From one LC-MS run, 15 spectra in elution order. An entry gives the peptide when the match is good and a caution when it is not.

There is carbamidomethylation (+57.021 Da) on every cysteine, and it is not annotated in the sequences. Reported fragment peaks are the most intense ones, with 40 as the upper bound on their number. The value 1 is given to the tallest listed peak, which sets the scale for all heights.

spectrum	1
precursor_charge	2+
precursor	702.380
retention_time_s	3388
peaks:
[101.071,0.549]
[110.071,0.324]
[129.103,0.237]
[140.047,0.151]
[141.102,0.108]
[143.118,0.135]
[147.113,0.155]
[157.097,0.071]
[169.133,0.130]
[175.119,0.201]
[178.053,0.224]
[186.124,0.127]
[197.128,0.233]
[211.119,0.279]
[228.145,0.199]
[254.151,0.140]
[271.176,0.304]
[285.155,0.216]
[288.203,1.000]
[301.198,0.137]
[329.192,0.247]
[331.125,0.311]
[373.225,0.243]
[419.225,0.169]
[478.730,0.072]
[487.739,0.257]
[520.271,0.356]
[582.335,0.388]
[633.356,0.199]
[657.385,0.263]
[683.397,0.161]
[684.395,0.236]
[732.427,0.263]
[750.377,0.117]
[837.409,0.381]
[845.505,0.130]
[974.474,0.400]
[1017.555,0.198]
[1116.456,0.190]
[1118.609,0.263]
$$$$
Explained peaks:
mz,ion
101.071,immonium Q
520.271,y5
732.427,y7
1118.609,y11
129.103,a2
285.155,b3
633.356,y6
1017.555,y10
419.225,y4
147.113,y1
845.505,y8
157.097,b2
Proposed sequence: VGQTGDIVITGQSK picked at isotope +1
How sure: 99%
Close rivals: -
Modifications: none
Intensity explained: 29%
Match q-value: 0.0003
Source protein: K Homology domain-containing protein (NEMVEDRAFT_v1g142990, A7T2D7)
Taxon: Nematostella vectensis
Precursor neutral mass: 1402.745 Da (M+1 peak)
Order taken from the database: V1-G2, G5-D6, G11-S13

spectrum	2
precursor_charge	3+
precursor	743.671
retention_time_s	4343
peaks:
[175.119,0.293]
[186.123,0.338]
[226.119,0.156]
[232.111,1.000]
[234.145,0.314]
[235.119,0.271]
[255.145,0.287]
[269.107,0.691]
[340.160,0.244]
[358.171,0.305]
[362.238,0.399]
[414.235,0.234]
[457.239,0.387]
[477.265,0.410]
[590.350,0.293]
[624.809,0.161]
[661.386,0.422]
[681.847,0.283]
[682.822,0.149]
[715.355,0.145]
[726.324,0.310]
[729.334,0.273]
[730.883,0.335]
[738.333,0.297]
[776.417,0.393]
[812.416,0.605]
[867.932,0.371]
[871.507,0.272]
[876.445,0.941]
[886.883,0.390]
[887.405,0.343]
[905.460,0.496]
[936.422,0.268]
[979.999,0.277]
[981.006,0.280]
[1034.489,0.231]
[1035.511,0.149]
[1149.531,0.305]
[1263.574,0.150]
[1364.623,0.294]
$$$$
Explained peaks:
mz,ion
905.460,y8
661.386,y6
477.265,y4
362.238,y3
776.417,y7
886.883,y15++
457.239,b4
234.145,y2
1149.531,y10
358.171,b3
1364.623,y12
590.350,y5
936.422,y16++
340.160,b3-H2O
1034.489,y9
1263.574,y11
682.822,y12++
Proposed sequence: (+43.01)-GKEVTCFTNDEEDAIDKSK
How sure: 75%
Close rivals: -
Precursor neutral mass: 2227.991 Da

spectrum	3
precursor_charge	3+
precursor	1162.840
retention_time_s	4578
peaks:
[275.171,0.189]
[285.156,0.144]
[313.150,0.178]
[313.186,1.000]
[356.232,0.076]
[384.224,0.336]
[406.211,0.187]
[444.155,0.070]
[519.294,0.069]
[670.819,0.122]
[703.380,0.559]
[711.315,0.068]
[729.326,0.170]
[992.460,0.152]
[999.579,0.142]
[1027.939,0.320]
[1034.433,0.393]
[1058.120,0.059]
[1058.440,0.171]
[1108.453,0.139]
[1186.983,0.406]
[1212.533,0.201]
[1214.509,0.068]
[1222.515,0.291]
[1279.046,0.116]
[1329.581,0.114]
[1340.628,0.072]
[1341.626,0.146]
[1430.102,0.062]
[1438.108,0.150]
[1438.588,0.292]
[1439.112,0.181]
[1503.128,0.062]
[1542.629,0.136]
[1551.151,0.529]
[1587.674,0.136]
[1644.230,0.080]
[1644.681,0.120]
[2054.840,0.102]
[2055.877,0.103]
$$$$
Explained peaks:
mz,ion
313.186,b3
703.380,y7
1551.151,y28++
1186.983,y21++
384.224,b4
1027.939,y18++
1222.515,y22++
1212.533,y11
275.171,y3
406.211,y4
992.460,y9
1438.108,y26++
1341.626,y12 M+1
285.156,internal VNA
1542.629,y28-NH3++
670.819,y12++
1279.046,y23++
1329.581,y24++
356.232,a4
1340.628,y12
444.155,internal PEGC
519.294,y5
Proposed sequence: VVNAPEGCTLAGTCPNNCNDKGYCEPSLMAGK picked at isotope +2
How sure: 90%
Close rivals: -
Modifications: only the fixed ones
Intensity explained: 68%
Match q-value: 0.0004
Precursor neutral mass: 3485.498 Da (M+2 peak)
Order taken from the database: V1-N3, P5-E6, G7-C8, G12-C14, P15-D20, G22-Y23, C24-E25, P26-S27, A30-K32

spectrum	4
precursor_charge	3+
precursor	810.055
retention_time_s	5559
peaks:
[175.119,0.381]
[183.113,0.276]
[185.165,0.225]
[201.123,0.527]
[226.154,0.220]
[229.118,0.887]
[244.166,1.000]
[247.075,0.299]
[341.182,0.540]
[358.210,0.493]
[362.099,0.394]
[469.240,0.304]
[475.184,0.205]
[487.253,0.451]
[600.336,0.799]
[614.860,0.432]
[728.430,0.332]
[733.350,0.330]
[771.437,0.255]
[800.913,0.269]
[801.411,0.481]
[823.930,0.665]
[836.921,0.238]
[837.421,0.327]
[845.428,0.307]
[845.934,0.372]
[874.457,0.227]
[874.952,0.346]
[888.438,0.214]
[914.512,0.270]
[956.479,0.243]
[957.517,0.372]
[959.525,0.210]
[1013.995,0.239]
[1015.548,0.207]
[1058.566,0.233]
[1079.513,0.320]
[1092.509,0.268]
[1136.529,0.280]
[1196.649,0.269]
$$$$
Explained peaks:
mz,ion
244.166,y2
229.118,b2
600.336,y5
341.182,y3-NH3
201.123,a2
358.210,y3
487.253,y4
845.934,y13++ M+1
957.517,y7
733.350,internal PDKQYT
837.421,y13-NH3++ M+1
845.428,y13++
469.240,y4-H2O
247.075,internal DM
771.437,y6
836.921,y13-NH3++
1058.566,y8
226.154,y2-H2O
475.184,b4
Proposed sequence: IDMDYTPDKQYTWK(+43.01)IENPK
How sure: 55%
Close rivals: (+43.01)-IDMDYTPDKQYTWKIENPK (prob. 25%)
Positional isomers that this scan does not fully resolve.
Precursor neutral mass: 2427.143 Da

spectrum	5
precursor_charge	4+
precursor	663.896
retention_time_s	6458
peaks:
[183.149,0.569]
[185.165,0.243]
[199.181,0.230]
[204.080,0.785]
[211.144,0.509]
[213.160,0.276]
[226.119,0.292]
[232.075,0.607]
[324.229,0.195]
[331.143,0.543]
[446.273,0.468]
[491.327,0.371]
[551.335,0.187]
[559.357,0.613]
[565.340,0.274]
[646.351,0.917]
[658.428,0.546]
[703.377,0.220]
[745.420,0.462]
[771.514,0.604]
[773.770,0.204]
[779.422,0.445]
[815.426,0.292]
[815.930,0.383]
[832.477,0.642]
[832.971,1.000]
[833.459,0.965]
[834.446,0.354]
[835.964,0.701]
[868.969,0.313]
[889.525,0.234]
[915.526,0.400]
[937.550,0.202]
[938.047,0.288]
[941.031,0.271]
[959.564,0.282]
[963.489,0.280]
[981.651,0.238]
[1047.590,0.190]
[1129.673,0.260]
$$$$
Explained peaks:
mz,ion
835.964,b15++
559.357,y5
771.514,y7
658.428,y6
446.273,y4
779.422,b14++
491.327,y9++
834.446,b7
963.489,b8
941.031,b17++
981.651,y9
324.229,internal IPI
Proposed sequence: NELHNLLEKPQLAGIPILVLGNKK picked at isotope +1
How sure: 90%
Close rivals: -
Modifications: none
Intensity explained: 30%
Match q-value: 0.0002
Source protein: ADP-ribosylation factor-like protein 8B (NEMVEDRAFT_v1g236613, A7RT65)
Taxon: Nematostella vectensis
Precursor neutral mass: 2651.555 Da (M+1 peak)
Order taken from the database: N1-L7, K9-G14, P16-I17, G21-K24

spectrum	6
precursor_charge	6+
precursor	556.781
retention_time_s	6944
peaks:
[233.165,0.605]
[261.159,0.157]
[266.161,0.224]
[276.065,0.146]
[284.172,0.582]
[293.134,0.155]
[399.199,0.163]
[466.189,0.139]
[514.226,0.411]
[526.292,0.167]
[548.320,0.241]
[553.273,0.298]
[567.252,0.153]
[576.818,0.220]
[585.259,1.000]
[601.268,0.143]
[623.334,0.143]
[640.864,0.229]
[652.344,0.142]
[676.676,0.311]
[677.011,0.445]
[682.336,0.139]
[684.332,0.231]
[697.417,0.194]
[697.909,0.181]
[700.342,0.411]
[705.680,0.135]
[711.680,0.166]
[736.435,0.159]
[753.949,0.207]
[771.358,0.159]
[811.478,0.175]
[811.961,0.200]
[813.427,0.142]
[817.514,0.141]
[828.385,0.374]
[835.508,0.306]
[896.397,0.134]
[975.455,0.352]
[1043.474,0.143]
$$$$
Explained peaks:
mz,ion
585.259,y5
233.165,a2
284.172,y2
677.011,b18+++
514.226,y4
828.385,y8
975.455,y9
553.273,prec-H2O^6
684.332,y6
266.161,y2-H2O
399.199,y3
771.358,y7
261.159,b2
293.134,y5++
567.252,y5-H2O
813.427,b8
Proposed sequence: IFTGHSAVVEDVSWHLLHESLFGSVADDHK picked at isotope +3
How sure: 90%
Close rivals: -
Modifications: none
Intensity explained: 54%
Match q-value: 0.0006
Source protein: Histone-binding protein RBBP4-like N-terminal domain-containing protein (NEMVEDRAFT_v1g165676, A7S2K4)
Taxon: Nematostella vectensis
Precursor neutral mass: 3334.642 Da (M+3 peak)
Order taken from the database: I1-F2, T3-V8, V9-H18, E19-L21, H29-K30

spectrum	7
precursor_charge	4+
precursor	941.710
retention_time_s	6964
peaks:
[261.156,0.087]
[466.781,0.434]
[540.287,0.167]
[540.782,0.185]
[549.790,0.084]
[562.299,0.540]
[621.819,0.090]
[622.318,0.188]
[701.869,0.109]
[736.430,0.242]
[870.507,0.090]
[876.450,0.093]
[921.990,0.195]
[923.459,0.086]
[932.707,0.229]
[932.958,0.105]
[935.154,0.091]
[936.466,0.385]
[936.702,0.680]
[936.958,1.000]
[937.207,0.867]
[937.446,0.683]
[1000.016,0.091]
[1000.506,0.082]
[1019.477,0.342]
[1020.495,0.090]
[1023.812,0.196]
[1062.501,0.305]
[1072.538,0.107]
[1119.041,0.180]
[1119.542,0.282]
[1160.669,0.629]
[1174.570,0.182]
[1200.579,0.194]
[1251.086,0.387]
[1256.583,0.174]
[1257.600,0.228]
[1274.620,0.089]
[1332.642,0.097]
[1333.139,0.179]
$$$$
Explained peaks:
mz,ion
936.958,prec-NH3++++ M+1
937.207,prec-NH3++++ M+2
936.702,prec-NH3++++
562.299,y5
1251.086,y21++
936.466,prec-H2O++++
1062.501,y18++
1119.542,y19++ M+1
1200.579,y20++
622.318,b10-NH3++
540.782,b9-NH3++
1119.041,y19++
1333.139,y22++ M+1
540.287,b9-H2O++
1332.642,y22++
621.819,b10-H2O++
261.156,y2
1000.506,y9-NH3
Proposed sequence: QINKELYAHYTYLSMAFHFDRDDINLPGFNK picked at isotope +3
How sure: 30%
Close rivals: QIN(+0.98)KELYAHYTYLSMAFHFDRDDINLPGFNK picked at isotope +2 (prob. 25%)
The 1 Da shift has two readings: isotope or deamidation.
Precursor neutral mass: 3762.811 Da (M+3 peak)

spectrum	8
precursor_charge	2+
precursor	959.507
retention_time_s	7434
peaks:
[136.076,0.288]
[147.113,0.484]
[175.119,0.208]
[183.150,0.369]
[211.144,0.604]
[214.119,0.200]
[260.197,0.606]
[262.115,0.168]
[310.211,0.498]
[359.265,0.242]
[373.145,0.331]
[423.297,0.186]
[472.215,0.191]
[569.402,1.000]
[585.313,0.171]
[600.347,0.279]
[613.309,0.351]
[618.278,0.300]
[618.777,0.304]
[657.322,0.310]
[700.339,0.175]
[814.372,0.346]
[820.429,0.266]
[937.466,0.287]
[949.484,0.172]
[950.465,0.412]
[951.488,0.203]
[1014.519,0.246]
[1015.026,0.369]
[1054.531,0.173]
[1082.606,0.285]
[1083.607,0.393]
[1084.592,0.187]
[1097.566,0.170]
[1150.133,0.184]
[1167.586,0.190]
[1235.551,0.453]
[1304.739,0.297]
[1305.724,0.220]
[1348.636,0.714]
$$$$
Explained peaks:
mz,ion
569.402,y5
1348.636,b12
260.197,y2
211.144,internal IP
310.211,internal PLV
147.113,y1
1235.551,b11
183.150,internal IP-CO
613.309,b6
618.777,b11++ M+1
618.278,b11++
1304.739,y11
600.347,y10-H2O++
359.265,y3
423.297,internal IPLV
700.339,b7
585.313,a6
Proposed sequence: AGISFHSMFQEIPLVIK picked at isotope +1
How sure: 85%
Close rivals: -
Modifications: none
Intensity explained: 55%
Source protein: Eukaryotic translation initiation factor 3 subunit H (v1g168210, A7SA47)
Taxon: Nematostella vectensis
Precursor neutral mass: 1916.999 Da (M+1 peak)
Order taken from the database: A1-H6, M8-E11, P13-L14

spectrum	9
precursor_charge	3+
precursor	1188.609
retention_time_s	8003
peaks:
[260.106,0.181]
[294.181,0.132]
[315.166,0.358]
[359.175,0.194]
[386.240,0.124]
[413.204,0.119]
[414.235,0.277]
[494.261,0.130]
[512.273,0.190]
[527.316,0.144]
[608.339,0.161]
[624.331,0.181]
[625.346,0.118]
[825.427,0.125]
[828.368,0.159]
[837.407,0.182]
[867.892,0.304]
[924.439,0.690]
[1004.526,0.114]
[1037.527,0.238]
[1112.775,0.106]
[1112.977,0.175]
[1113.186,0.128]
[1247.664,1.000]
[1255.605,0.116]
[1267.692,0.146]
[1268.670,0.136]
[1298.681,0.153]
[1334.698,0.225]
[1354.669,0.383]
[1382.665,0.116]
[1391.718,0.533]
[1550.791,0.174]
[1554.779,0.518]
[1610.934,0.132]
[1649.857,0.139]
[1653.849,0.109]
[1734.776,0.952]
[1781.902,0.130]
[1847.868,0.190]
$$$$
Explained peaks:
mz,ion
1247.664,y11
924.439,y8
1391.718,y13
1554.779,y14
1354.669,b12
315.166,b3
414.235,b4
1037.527,y9
1334.698,y12
359.175,internal VMQ
837.407,y7
260.106,internal MQ
624.331,y11++
1550.791,b14
608.339,y5
527.316,b5
1649.857,b15
294.181,y2
1781.902,y16
825.427,b15++
386.240,a4
1255.605,b11
1004.526,b18++
1653.849,y15
Proposed sequence: SLNVLSNNEFHVPVVMQVYGSPLISNDNTVFK picked at isotope +2
How sure: 99%
Close rivals: -
Modifications: none
Intensity explained: 66%
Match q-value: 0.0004
Source protein: Dolichyl-diphosphooligosaccharide--protein glycosyltransferase subunit 2 (NEMVEDRAFT_v1g245416, A7SI16)
Taxon: Nematostella vectensis
Precursor neutral mass: 3562.805 Da (M+2 peak)
Order taken from the database: S1-N3, S6-H11, P13-V14, P22-L23, N26-D27, N28-V30, F31-K32

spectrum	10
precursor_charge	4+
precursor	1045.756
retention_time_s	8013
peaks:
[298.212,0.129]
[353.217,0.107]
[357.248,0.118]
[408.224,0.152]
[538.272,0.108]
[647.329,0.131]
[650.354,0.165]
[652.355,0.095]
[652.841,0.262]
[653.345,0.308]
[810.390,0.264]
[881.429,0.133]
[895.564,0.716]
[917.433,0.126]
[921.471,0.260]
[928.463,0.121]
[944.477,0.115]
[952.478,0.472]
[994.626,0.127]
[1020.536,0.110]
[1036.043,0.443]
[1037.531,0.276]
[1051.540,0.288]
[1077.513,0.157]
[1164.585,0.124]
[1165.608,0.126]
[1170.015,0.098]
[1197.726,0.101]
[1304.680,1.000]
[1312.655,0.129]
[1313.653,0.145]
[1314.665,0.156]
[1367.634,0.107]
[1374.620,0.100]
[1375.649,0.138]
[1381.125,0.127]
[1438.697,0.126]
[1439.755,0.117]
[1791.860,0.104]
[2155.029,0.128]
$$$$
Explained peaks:
mz,ion
1304.680,y12
952.478,y8
653.345,y12++ M+1
1051.540,y9
810.390,y6
652.841,y12++
881.429,y7
647.329,y5
2155.029,b19
1381.125,b24++
928.463,b16++
1020.536,b9
353.217,internal PGVV
Proposed sequence: IPPNFQVSHEFALNFNPSN(+0.98)PYCEGIPGVVAAYQACIR picked at isotope +2
How sure: 55%
Close rivals: IPPNFQVSHEFALNFNPSNPYCEGIPGVVAAYQACIR picked at isotope +3 (prob. 15%); IPPNFQVSHEFALN(+0.98)FNPSNPYCEGIPGVVAAYQACIR picked at isotope +2 (prob. 10%); IPPNFQVSHEFALNFN(+0.98)PSNPYCEGIPGVVAAYQACIR picked at isotope +2 (prob. 10%)
The 1 Da shift has two readings: isotope or deamidation.
Source protein: Copine-3 (NEMVEDRAFT_v1g168144, A7S9X6)
Taxon: Nematostella vectensis
Precursor neutral mass: 4178.995 Da (M+2 peak)

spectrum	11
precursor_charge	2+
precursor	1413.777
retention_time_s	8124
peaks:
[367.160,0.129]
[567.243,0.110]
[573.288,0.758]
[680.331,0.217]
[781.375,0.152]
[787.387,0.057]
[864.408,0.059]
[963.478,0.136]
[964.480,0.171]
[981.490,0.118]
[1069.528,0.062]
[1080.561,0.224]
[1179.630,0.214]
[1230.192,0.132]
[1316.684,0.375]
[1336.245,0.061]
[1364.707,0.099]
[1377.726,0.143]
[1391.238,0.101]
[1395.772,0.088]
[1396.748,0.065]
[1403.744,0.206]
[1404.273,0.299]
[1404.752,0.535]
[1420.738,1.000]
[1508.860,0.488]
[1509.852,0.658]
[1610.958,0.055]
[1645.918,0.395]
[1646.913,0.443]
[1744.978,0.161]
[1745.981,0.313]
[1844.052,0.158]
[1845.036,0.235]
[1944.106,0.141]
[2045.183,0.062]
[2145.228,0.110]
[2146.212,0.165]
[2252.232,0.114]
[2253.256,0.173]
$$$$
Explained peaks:
mz,ion
573.288,y4
1509.852,y13 M+1
1508.860,y13
1646.913,y14 M+1
1645.918,y14
1316.684,b13
1745.981,y15 M+1
1404.273,prec-NH3++
1080.561,b11
680.331,b7
1179.630,b12
964.480,b10-H2O M+1
1744.978,y15
1844.052,y16
781.375,b8
963.478,b10-H2O
367.160,b4
981.490,b10
2252.232,b22
2145.228,y19
567.243,b6
1069.528,y9-NH3
864.408,b9-H2O
787.387,y6
Proposed sequence: PGPDEAITTVVVHPIVLLSVVDHFNR picked at isotope +2
How sure: 90%
Close rivals: -
Modifications: none
Intensity explained: 64%
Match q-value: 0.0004
Source protein: 26S proteasome non-ATPase regulatory subunit 7 (NEMVEDRAFT_v1g161920, A7RRK5)
Taxon: Nematostella vectensis
Precursor neutral mass: 2825.539 Da (M+2 peak)
Order taken from the database: P1-D4, E5-A6, T9-V10, P14-V20, V21-D22, H23-R26

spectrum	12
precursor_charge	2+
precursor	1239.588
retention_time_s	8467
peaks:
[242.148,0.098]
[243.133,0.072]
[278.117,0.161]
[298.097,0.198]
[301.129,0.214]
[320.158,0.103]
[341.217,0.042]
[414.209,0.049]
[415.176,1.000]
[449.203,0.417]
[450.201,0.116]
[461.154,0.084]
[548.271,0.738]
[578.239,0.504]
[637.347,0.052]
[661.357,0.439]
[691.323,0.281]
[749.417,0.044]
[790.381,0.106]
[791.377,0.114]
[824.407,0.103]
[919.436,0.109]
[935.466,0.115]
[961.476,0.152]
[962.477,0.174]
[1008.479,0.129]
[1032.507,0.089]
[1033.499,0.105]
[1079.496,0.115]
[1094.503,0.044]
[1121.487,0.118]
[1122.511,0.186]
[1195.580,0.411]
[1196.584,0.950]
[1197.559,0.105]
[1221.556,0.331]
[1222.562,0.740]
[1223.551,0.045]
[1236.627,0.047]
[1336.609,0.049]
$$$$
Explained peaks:
mz,ion
548.271,b4
661.357,b5
449.203,b3
962.477,b7 M+1
961.476,b7
1121.487,b8
320.158,b2
824.407,b6
Proposed sequence: (+43.01)-YIEVLYHCDTQVGCLYVFR
How sure: 25%
Close rivals: -
Precursor neutral mass: 2477.161 Da

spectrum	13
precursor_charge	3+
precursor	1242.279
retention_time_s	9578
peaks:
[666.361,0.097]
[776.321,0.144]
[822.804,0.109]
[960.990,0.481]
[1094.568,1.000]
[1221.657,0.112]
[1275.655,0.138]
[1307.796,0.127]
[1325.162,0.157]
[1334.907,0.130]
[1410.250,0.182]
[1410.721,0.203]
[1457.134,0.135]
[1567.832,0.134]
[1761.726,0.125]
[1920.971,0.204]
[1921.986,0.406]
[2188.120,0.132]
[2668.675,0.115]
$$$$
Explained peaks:
mz,ion
1094.568,y20++
960.990,y17++
1921.986,y17 M+1
1920.971,y17
776.321,b6
2188.120,y20
1221.657,y10
666.361,y5
Proposed sequence: MEDTLWQGLTDMLPGLPMGITAENLAEKYNITR picked at isotope +3
How sure: 45%
Close rivals: MEDTLWQ(+0.98)GLTDMLPGLPMGITAENLAEKYNITR picked at isotope +2 (prob. 15%)
The 1 Da shift has two readings: isotope or deamidation.
Precursor neutral mass: 3723.815 Da (M+3 peak)

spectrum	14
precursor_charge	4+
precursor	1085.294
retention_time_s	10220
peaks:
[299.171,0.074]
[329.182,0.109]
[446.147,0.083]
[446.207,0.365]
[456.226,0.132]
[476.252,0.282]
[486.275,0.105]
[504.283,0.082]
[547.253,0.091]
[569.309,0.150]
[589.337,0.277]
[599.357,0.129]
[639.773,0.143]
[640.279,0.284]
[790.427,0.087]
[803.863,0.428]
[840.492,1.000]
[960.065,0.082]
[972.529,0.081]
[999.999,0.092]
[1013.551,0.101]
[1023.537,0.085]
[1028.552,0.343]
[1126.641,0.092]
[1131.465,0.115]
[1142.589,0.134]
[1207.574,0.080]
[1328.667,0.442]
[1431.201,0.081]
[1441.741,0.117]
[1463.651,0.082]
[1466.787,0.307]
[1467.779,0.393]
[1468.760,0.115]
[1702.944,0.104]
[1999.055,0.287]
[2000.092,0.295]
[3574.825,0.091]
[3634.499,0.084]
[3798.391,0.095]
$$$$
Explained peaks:
mz,ion
840.492,y8
1328.667,y13
1028.552,y10
1999.055,y19
476.252,internal FSQL
569.309,internal PVVCI
1142.589,y11
456.226,internal PVVC
1441.741,y14
1131.465,b10
329.182,internal SQL
486.275,y9++
299.171,b3
Proposed sequence: LANESEQCAQFSQLYPVVCIPSLFIIGENGMPLEVLGGR picked at isotope +2
How sure: 60%
Close rivals: -
Precursor neutral mass: 4337.147 Da (M+2 peak)

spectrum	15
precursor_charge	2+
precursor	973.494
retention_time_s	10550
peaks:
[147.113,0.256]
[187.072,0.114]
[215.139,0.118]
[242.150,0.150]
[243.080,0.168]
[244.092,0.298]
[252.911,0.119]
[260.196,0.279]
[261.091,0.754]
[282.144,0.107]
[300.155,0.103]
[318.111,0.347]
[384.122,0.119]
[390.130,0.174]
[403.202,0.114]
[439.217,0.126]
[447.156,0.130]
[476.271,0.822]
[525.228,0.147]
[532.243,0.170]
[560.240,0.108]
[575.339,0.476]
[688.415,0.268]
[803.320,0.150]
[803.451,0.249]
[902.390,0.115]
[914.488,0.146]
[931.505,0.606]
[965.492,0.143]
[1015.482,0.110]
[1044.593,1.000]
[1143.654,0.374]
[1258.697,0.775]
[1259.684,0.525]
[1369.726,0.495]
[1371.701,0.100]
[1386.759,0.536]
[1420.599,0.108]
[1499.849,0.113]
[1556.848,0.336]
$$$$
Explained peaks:
mz,ion
1044.593,y9
476.271,y4
1258.697,y11
261.091,b2
931.505,y8
1386.759,y12
1369.726,y12-NH3
575.339,y5
1143.654,y10
244.092,internal QD
260.196,y2
688.415,y6
147.113,y1
803.451,y7
243.080,b2-H2O
242.150,internal LQ
914.488,y8-NH3
902.390,b7
1499.849,y13
1015.482,b8
Proposed sequence: MEWLQDVIQDIVSEIK
How sure: 75%
Close rivals: -
Precursor neutral mass: 1944.973 Da

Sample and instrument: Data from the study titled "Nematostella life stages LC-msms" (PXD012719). Species sampled: Nematostella vectensis. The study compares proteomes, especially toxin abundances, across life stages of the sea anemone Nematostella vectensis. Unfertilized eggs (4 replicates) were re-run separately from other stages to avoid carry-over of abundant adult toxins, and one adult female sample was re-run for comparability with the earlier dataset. Digested with trypsin. Acquisition: HCD on Q Exactive.